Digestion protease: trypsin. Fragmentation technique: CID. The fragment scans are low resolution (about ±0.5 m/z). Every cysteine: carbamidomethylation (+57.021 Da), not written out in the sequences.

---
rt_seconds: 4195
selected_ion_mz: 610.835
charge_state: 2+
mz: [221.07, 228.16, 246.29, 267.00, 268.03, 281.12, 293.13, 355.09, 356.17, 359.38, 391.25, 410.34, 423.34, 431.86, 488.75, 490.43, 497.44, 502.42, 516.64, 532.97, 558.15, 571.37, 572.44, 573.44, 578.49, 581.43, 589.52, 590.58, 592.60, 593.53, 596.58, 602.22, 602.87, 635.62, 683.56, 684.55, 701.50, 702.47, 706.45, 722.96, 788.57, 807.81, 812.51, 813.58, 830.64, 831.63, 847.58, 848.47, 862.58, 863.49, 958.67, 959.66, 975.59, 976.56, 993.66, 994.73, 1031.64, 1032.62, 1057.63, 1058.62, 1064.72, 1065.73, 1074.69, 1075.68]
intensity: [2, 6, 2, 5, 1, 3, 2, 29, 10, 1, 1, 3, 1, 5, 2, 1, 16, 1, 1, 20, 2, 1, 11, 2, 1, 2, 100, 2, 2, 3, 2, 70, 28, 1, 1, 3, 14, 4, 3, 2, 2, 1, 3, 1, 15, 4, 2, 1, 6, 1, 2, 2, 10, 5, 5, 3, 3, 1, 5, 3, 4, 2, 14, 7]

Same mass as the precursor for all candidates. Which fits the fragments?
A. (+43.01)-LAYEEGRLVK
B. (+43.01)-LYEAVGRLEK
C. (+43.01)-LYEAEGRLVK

A = (+43.01)-LAYEEGRLVK. For the b and y ions, the match counts are 16 for A, 5 for B and 11 for C.

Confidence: fairly high, 85%
Fragment ions:
  602.22 precursor-H2O++
  532.97 y_9++
  497.44 y_4-H2O or y_8++
  830.64 y_7
  1074.69 b_9
  701.50 y_6
  572.44 y_5
  975.59 b_8
  1075.68 b_9 isotope
  228.16 b_2
  862.58 b_7
  993.66 y_8
  1057.63 b_9-NH3
  702.47 y_6 isotope
  831.63 y_7 isotope
  1064.72 y_9
  994.73 y_8 isotope
  812.51 y_7-H2O
  1058.62 b_9-NH3 isotope
  684.55 y_6-NH3
  706.45 b_6
  958.67 b_8-NH3
  246.29 y_2
  573.44 y_5 isotope
  1065.73 y_9 isotope
  959.66 b_8-NH3 isotope
  863.49 b_7 isotope
  359.38 y_3